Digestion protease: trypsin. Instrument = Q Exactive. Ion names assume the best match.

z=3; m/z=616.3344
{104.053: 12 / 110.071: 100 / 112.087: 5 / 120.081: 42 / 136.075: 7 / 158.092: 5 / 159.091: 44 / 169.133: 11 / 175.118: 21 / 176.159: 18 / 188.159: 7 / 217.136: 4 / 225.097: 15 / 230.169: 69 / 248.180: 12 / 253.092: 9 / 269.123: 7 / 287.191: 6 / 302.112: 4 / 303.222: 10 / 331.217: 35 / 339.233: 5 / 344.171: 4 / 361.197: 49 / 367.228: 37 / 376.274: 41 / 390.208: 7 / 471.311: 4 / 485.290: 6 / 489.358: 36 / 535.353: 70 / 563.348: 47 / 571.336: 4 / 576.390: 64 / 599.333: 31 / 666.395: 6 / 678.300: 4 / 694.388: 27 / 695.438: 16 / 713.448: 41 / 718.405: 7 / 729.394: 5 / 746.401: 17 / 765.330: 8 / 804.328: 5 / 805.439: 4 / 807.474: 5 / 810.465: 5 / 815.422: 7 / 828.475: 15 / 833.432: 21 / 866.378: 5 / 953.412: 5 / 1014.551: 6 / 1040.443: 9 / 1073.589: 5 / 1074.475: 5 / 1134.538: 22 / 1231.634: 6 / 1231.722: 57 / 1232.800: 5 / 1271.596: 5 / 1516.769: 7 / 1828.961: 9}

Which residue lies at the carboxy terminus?
The residue is lysine (K).

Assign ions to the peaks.
110.07 → imm. H
120.08 → imm. F
159.09 → imm. W
225.10 → int. HS
230.17 → intact tag
253.09 → int. DH
269.12 → int. PGN
302.11 → int. WD
303.22 → a1
331.22 → b1
376.27 → y1
485.29 → b3
489.36 → y2
571.34 → a4
576.39 → y3
599.33 → b4
695.44 → y4-H2O
713.45 → y4
718.41 → a5
746.40 → b5
805.44 → a6
810.47 → y5-H2O
815.42 → b6-H2O
828.48 → y5
833.43 → b6
1014.55 → y6
1134.54 → b8
1231.63 → y8-NH3
1271.60 → b9
1516.77 → y11

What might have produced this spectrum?
(+229.16)-TPGNFSWDHSLK(+229.16)
Est. probability: 99%

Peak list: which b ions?
b1, b3, b4, b5, b6, b8 and b9.

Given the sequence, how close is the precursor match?
Using the theoretical m/z of 616.3333, one obtains an error of +1.9 ppm.